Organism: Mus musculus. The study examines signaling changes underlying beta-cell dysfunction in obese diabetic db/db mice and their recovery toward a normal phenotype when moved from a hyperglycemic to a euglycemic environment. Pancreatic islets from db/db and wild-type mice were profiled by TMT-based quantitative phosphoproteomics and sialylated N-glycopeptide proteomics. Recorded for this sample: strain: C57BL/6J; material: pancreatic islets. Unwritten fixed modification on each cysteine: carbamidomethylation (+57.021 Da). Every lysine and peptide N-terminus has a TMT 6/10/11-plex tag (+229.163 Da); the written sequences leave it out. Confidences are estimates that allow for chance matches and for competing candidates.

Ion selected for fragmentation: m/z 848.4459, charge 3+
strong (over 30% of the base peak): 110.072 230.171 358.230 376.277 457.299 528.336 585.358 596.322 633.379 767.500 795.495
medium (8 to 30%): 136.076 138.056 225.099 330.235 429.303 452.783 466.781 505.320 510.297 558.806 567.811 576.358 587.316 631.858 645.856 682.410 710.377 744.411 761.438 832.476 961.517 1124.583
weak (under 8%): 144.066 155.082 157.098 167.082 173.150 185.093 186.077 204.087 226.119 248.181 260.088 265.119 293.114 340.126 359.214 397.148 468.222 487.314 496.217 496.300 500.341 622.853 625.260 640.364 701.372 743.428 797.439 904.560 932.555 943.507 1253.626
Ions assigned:
110.072  imm. H
795.495  b6
585.358  b4
230.171  whole tag
767.500  a6
633.379  y4
358.230  b1
376.277  y1
596.322  b10++
457.299  b2
528.336  b3
567.811  b9++
832.476  y6
466.781  b7++
505.320  y2
761.438  y5
682.410  b5
576.358  y3
744.411  y5-NH3
961.517  y7
330.235  a1
710.377  b12++
510.297  b8++
225.099  internal HS
429.303  a2
136.076  imm. Y
1124.583  y8
558.806  b9-H2O++
587.316  b10-H2O++
645.856  b11++
340.126  internal HSN[Deamidated]
397.148  internal HSN[Deamidated]G
1253.626  y9
155.082  internal GP
932.555  b7
293.114  internal EY
904.560  a7
260.088  internal SN[Deamidated]G
265.119  internal EY-CO
226.119  internal AGP
487.314  y2-H2O
943.507  y7-H2O
743.428  y5-H2O
701.372  b12-H2O++
157.098  internal GV
500.341  a3
Match: QVAGPLHSN[Deamidated]GVEYEAQGAEK
Match confidence: 99%
Alternatives: none close
Mods: deamidation on N9
Theoretical neutral mass: 2542.3069 Da
Precursor mass error: +3.5 ppm
Intensity explained: 90%
Neutral mass: 2542.316 Da
Residues whose order the peaks leave open: none